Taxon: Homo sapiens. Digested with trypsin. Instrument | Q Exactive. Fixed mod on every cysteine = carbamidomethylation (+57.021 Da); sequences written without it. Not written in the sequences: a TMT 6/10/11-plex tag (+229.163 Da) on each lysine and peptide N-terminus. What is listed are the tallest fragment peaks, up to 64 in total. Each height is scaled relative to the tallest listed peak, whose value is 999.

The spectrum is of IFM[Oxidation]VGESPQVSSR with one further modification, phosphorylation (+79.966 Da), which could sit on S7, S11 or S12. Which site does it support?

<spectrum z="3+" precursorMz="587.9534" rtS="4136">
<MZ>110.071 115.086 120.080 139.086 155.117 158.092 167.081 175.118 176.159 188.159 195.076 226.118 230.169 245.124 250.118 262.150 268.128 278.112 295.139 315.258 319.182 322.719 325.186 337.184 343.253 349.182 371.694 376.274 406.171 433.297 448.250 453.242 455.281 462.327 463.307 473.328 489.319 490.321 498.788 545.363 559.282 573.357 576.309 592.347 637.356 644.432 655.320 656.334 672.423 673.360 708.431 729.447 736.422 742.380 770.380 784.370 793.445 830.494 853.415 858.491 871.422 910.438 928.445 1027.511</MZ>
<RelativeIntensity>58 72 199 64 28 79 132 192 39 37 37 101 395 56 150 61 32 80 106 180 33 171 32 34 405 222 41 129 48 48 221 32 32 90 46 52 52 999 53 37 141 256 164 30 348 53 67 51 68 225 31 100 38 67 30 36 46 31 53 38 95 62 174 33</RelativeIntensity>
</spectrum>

The modified residue is S7: IFM[Oxidation]VGES[Phospho]PQVSSR. When tested against y3 at 349.182, y4 at 448.250 and y6 at 673.360, the placement at S7 holds and the placement at S11 does not. With the modification on S7 there is a fit to y3 at 349.182, y4 at 448.250 and y6 at 673.360; with it on S12 there is not.

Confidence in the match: 99%
Ions assigned: imm F (120.08), y1-NH3 (158.09), y1 (175.12), PQ internal (226.12), intact tag (230.17), y2-NH3 (245.12), y2 (262.15), a1 (315.26), PQV internal (325.19), y6++ (337.18), b1 (343.25), y3 (349.18), y7-H3PO4++ (371.69), y4 (448.25), a2 (462.33), b2 (490.32), y5-NH3 (559.28), b3-CH4SO (573.36), y5 (576.31), b3 (637.36), y6-NH3 (656.33), b4-CH4SO (672.42), y6 (673.36), a4 (708.43), b5-CH4SO (729.45), b4 (736.42), y7-H3PO4 (742.38), b5 (793.45), b6-CH4SO (858.49), y8-H3PO4 (871.42), y9-H3PO4 (928.45), y10-H3PO4 (1027.51)